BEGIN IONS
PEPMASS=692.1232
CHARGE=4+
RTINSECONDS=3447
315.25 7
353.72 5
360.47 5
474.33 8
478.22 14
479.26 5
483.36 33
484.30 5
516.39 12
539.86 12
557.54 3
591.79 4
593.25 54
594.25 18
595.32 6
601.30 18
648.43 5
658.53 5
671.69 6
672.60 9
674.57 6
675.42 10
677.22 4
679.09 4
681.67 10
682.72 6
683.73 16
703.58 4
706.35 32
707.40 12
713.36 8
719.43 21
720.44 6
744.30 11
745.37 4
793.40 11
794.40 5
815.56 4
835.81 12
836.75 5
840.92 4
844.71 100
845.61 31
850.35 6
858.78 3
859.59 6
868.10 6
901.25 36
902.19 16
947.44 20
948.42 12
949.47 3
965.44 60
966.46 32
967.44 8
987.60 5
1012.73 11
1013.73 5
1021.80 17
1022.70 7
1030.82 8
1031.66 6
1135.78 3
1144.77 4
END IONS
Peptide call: LKPLPVAPSQPTLGSSNIN(+0.98)GSIDYPAK
Certainty: 0.98
Other possibilities: none in contention
Precursor error: -0.4 ppm | Backbone bonds with an ion: 13 of 26 | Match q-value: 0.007 | Protein: Zinc finger protein 217 (ZNF217, O75362) | Position in protein: 861-887 | Taxon: Homo sapiens | Measured neutral mass: 2764.464 Da
Annotated peaks: 315.25 y3 | 353.72 y6++ | 478.22 y4 | 479.26 y4 iso1 | 483.36 y9++ | 516.39 b10++ | 539.86 y10++ | 593.25 y5 | 594.25 y5 iso1 | 648.43 b6 | 683.73 y13++ | 706.35 y6 | 707.40 y6 iso1 | 719.43 b7 | 720.44 b7 iso1 | 744.30 b15++ | 793.40 y7 | 794.40 y7 iso1 | 844.71 b17++ | 850.35 y8 | 868.10 y17++ | 901.25 b18++ | 947.44 y9-H2O | 965.44 y9 | 966.46 y9 iso1 | 1021.80 b21-H2O++ | 1144.77 b23++

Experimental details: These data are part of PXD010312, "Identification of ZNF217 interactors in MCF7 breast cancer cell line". This one is from Homo sapiens. Sample details: strain: MCF7; material: cells; treatment: pull-down with anti-ZNF217 antibody (RIME). Peptides were generated by digestion with trypsin. Acquisition details: instrument LTQ Orbitrap, fragmentation CID. Expect fragment mass errors of up to 0.5 m/z.